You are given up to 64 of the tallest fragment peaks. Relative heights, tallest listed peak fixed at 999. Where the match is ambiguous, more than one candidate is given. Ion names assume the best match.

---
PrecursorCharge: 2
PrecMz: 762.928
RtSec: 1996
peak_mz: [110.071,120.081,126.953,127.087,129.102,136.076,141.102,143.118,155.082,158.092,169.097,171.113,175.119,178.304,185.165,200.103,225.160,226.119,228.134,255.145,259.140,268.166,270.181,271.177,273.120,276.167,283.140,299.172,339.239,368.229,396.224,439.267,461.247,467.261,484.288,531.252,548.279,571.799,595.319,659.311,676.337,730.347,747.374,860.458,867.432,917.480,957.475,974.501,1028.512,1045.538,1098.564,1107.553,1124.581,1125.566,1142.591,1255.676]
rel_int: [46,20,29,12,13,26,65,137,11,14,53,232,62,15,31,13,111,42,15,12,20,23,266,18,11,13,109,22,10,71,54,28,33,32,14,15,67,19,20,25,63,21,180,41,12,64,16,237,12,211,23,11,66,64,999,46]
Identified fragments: 175.119 = y1 +R, 276.167 = y2 +T, 461.247 = y4 +GQ, 548.279 = y5 +S, 676.337 = y6 +Q, 747.374 = y7 +A, 860.458 = y8 +I, 917.480 = y9 +G, 974.501 = y10 +G, 1045.538 = y11 +A, 1142.591 = y12 +P, 571.799 = y12++, 1255.676 = y13 +I, 171.113 = b2 +GL, 270.181 = b3 +V, 158.092 = y1-NH3, 259.140 = y2-NH3, 531.252 = y5-NH3, 659.311 = y6-NH3, 730.347 = y7-NH3, 957.475 = y10-NH3, 1028.512 = y11-NH3, 1124.581 = y12-H2O, 1125.566 = y12-NH3, 143.118 = a2, 141.102 = internal PA-CO, 169.097 = internal PA, 200.103 = internal AQ, 226.119 = internal PAG, 228.134 = internal GGI, 273.120 = internal QSG, 283.140 = internal PAGG, 299.172 = internal AGGI, 396.224 = internal PAGGI, 467.261 = internal PAGGIA
Interpretation: GLVIPAGGIAQSGQTR
Match confidence: firm, 99%
Alternative assignments: none in contention
PTMs: none | Monoisotopic mass: 1523.8420 Da | Share of listed intensity explained: 86% | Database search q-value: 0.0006 | Protein match: Uncharacterized protein (O3P69_006805, A0AAW0U1C5) | Taxon: Scylla paramamosain | Observed mass: 1523.841 Da | Stretches of unproven order: G1-L2, G13-Q14

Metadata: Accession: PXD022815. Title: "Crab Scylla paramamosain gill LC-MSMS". Sample species: Scylla paramamosain. Protease: trypsin. How were the spectra acquired? On Orbitrap Fusion Lumos, using HCD.